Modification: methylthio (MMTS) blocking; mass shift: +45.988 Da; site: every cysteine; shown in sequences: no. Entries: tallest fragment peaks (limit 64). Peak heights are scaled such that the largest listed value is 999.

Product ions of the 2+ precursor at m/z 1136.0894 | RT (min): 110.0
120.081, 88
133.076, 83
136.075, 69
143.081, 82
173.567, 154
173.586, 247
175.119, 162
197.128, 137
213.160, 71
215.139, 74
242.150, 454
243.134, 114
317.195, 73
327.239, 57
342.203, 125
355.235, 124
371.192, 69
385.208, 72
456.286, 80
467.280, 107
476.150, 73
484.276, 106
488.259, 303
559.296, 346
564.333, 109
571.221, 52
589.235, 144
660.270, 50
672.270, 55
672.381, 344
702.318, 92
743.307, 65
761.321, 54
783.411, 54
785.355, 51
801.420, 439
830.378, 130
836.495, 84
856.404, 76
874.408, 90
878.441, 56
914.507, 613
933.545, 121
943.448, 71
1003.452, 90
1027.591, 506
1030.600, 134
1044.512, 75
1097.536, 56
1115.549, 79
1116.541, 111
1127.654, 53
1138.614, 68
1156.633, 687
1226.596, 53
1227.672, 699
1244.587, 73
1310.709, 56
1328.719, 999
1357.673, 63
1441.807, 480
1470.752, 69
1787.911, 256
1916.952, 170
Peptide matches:
1) DLCKPNSLVVEIPPFRNQR | uncertain
Fragment assignments: 175.119 y_1; 914.507 y_7; 1027.591 y_8; 1156.633 y_9; 1115.549 b_10; 1244.587 b_11; 1357.673 b_12; 1138.614 y_9-H2O; 1097.536 b_10-H2O; 1226.596 b_11-H2O; 342.203 int. VEI; 120.081 imm. F

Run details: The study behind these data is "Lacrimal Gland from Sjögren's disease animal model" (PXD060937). The sample under study is from Mus musculus. Peptides were produced with trypsin as the protease. MS2 spectra: HCD, acquired on Orbitrap Fusion ETD.